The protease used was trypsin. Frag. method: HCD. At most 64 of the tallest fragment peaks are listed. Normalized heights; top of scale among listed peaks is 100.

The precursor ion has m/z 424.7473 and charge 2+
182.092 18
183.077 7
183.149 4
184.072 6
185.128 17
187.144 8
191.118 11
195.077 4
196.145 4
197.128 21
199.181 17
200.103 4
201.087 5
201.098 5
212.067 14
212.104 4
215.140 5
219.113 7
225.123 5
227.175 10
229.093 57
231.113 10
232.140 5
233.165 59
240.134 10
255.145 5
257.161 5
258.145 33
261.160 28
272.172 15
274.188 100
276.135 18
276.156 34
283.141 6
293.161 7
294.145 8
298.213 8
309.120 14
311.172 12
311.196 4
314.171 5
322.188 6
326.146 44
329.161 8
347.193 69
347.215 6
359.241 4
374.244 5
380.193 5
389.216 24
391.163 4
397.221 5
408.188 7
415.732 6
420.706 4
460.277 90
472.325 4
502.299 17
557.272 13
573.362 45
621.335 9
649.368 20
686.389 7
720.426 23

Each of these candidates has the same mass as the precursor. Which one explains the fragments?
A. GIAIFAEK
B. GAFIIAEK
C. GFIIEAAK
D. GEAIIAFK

Select B (GAFIIAEK).

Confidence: very high
Interpreted peaks: 258.145: y2-H2O, 276.135: b3, 276.156: y2, 298.213: internal-IIA, 314.171: internal-IAE, 347.193: y3, 374.244: internal-FII, 389.216: b4, 460.277: y4, 502.299: b5, 573.362: y5, 720.426: y6